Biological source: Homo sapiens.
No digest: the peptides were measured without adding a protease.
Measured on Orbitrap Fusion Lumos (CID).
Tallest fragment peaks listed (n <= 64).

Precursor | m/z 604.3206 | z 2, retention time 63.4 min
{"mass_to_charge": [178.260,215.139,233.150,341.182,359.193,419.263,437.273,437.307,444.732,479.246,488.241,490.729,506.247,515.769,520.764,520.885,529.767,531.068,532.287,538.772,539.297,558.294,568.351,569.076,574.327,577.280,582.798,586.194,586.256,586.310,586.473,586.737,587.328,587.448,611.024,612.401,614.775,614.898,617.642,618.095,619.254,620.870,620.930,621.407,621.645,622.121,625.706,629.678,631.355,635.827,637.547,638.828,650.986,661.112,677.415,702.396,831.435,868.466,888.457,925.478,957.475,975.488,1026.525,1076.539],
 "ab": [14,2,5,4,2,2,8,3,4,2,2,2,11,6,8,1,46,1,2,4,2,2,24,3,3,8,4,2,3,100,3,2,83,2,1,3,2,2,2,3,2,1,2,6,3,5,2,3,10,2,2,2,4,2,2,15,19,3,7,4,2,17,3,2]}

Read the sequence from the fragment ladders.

Taking the precursor at m/z 604.3206 with its charge of 2+, we get a neutral mass of 1206.627 Da.

Reading from the C-terminal end, the y series starts at water plus a proton (19.018):
y2 233.150: +214.132 = a gap consistent with L/I + T
y ion 506.247: +273.097 = a gap consistent with S + W
y ion 577.280: +71.033 = A
From the last y ion up to MH+: 630.35 = a stretch that the mass alone does not identify

For the b series, read from the N-terminus and start from a proton (1.007):
b ion 532.287: +531.280 = a stretch that the mass alone does not identify
b ion 631.355: +99.068 = V
b ion 702.396: +71.041 = A
b ion 831.435: +129.039 = E
b ion 888.457: +57.022 = G
b ion 975.488: +87.031 = S
b ion 1076.539: +101.051 = T
End of the b ladder to MH+ - H2O: 113.08 = L/I

These steps get as far as (531.280 Da)VAEGSTL, leaving the gaps open. L stands for leucine or isoleucine, which have the same mass.

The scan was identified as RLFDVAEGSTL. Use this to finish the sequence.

531.280: RLFD, 531.281 by calculation
Its calculated mass is 1206.624 Da, and the precursor gives 1206.627.

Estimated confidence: 99%
Peak identities: 215.139 y2-18; 233.150 y2; 359.193 y4-18; 444.732 b8^2+; 479.246 b9-18^2+; 506.247 y5; 529.767 b10-18^2+; 532.287 b4; 538.772 b10^2+; 577.280 y6; 631.355 b5; 702.396 b6; 831.435 b7; 888.457 b8; 957.475 b9-18; 975.488 b9; 1076.539 b10